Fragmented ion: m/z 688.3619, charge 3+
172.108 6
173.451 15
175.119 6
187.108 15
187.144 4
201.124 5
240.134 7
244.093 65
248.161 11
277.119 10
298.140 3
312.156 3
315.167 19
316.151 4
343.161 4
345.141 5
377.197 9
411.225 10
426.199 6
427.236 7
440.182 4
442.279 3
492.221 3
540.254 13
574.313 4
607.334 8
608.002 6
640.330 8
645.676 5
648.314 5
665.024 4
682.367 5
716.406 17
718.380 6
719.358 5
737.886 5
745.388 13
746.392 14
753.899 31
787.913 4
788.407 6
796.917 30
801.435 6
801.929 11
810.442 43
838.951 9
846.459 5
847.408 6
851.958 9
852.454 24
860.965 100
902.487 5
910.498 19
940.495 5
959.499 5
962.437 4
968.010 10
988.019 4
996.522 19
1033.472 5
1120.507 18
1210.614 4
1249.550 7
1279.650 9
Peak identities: y(6) at 716.406, y(7)^2 at 427.236, y(8) at 940.495, y(11) at 1279.650, y(11)^2 at 640.330, y(12)^2 at 718.380, y(13)^2 at 753.899, y(14)^2 at 810.442, y(15)^2 at 860.965, y(16)^2 at 910.498, y(16)^3 at 607.334, y(17)^2 at 968.010, y(17)^3 at 645.676, y(18)^2 at 996.522, b(3) at 244.093, b(4) at 343.161, b(12) at 1210.614, y(13)-17^2 at 745.388, y(14)-18^2 at 801.435, y(14)-17^2 at 801.929, y(15)-18^2 at 851.958, y(15)-17^2 at 852.454, y(17)-17^2 at 959.499, y(18)-17^2 at 988.019, b(5)-18 at 426.199, a(4) at 315.167, int(VT) at 201.124, int(DVT-18) at 298.140, int(DVT) at 316.151, int(TIAR) at 442.279
Top candidate: AGDVTIARPNQSHGLRNEK
Est. probability: 99%
Elemental formula: C85H143N31O29
Intensity explained: 64%
Bonds covered: 11 of 18
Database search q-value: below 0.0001
From protein: Cupin domain protein (pmi, D5RFS1)
Protein positions: 117-135
Organism: Fusobacterium nucleatum

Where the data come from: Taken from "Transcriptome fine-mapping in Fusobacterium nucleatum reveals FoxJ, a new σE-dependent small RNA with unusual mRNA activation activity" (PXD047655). The specimen is from Fusobacterium nucleatum subsp. nucleatum ATCC 23726. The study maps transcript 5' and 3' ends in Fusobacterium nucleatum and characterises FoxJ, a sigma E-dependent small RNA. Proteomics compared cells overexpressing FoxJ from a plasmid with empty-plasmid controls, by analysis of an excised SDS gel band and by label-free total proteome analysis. Sample conditions: strain: ATCC 23726; material: cells; genome: NZ_CP028109.1. The digesting enzyme was trypsin. Spectra were acquired by HCD fragmentation; the instrument was Orbitrap Fusion.